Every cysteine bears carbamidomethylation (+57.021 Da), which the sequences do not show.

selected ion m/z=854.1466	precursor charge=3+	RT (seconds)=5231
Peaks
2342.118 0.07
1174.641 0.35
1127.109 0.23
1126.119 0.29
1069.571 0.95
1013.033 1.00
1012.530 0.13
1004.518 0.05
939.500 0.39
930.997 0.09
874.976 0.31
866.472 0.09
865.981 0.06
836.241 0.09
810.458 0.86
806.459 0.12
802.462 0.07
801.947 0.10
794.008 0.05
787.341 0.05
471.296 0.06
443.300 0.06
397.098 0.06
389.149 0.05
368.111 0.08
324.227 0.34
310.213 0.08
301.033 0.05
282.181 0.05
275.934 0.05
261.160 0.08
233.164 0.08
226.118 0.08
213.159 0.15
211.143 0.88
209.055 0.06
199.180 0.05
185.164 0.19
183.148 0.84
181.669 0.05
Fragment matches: int PL-CO (183.148), a2 (185.164), int PL (211.143), b2 (213.159), int PQ (226.118), int LF-CO (233.164), int LF (261.160), b3 (310.213), int PLL (324.227), int PLLF (471.296), y14-NH3 2+ (801.947), y14 2+ (810.458), y15-H2O 2+ (865.981), y15-NH3 2+ (866.472), y15 2+ (874.976), y16 2+ (939.500), y17-NH3 2+ (1004.518), y9 (1012.530), y17 2+ (1013.033), y18 2+ (1069.571), y19 2+ (1126.119), y20 2+ (1174.641)
Interpretation: LVPLLFEEPQLIRPAFGTHNLR
Probability correct: 0.90
Next best: none close
Calculated mass: 2559.4326 Da
Precursor error: -5.7 ppm
Backbone bonds with an ion: 8 of 21
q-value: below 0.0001
From protein: Bifunctional protein PutA (putA, A0A0K2GCA8)
Residues: 355-376
Neutral mass: 2559.418 Da
Residues whose order the peaks leave open: L1-V2, P9-R13, P14-R22

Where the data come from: Taxon: Nitrospira moscoviensis. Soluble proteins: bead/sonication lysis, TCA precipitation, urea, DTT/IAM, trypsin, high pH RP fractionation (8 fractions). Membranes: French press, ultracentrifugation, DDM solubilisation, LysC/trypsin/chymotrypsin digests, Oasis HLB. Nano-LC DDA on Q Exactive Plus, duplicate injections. Conditions of this sample: run type: fraction series; strain: M-1; genome: NZ_CP011801.1; material: cells; medium: NOB mineral salts medium with nitrite; setting: membrane bioreactor, steady state; extract: soluble protein fraction, high pH reversed-phase fractionated; fraction: high pH fraction 8. Digestion: trypsin.